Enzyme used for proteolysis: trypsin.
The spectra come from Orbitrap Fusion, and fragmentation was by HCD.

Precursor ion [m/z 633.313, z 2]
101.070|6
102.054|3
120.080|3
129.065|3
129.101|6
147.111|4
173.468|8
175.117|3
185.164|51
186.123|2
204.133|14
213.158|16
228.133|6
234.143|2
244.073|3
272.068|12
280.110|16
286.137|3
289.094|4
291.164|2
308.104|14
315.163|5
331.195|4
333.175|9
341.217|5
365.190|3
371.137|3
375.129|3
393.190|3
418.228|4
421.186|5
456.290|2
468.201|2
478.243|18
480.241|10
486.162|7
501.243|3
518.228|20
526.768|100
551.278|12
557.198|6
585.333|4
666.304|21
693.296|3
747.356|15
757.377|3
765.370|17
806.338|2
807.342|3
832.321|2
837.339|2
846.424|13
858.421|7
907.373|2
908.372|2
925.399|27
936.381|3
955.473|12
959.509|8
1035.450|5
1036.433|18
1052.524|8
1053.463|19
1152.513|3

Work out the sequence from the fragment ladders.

Neutral precursor mass: 1264.611 Da, from m/z 633.313 at charge 2+.

y series, read from the C-terminus, starting from water plus a proton (19.018):
y1 147.111: +128.093 = K
y2 204.133: +57.022 = G
y3 333.175: +129.042 = E
y4 480.241: +147.066 = F
y5 551.278: +71.037 = A
y6 666.304: +115.026 = D
y7 765.370: +99.066 = V
y8 925.399: +160.029 = C(+57.02)
y9 1053.463: +128.064 = Q
Step from the final y ion to the whole peptide (MH+): 212.16 = a mass that would fit L/I + V

From a start of one proton (1.007), the b ions read from the N-terminal end:
b2 213.158: +212.151 = a mass that would fit L/I + V
b3 341.217: +128.059 = Q
b4 501.243: +160.026 = C(+57.02)

That gives <gap 212.151>QC[Carbamidomethyl]VDAFEGK; these steps do not settle the rest.

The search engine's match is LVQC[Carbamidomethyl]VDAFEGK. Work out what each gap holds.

LV accounts for the 212.151 gap (calc. 212.152).
Calculated mass 1264.612 Da; observed 1264.611 Da.

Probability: 99%
Fragment assignments: 185.16 a2, 925.40 y8, 666.30 y6, 518.23 y9-H2O(2+), 1053.46 y9, 1036.43 y9-NH3, 765.37 y7, 213.16 b2, 747.36 y7-H2O, 204.13 y2, 551.28 y5, 480.24 y4, 333.18 y3, 101.07 imm(Q), 129.10 y1-H2O, 228.13 int. VQ, 341.22 b3, 1035.45 y9-H2O, 315.16 y3-H2O, 289.09 int. QC[Carbamidomethyl], 147.11 y1, 102.05 imm(E), 375.13 int. C[Carbamidomethyl]VD, 120.08 imm(F), 286.14 int. VDA, 501.24 b4, 186.12 y2-H2O, 908.37 y8-NH3
Apparently also in the isolation window: C[Carbamidomethyl]FIVGADNVGSK, charge 2, m/z 633.81; its peaks: 234.14 y2, 291.16 y3, 308.10 b2, 421.19 b3, 846.42 y9, 959.51 y10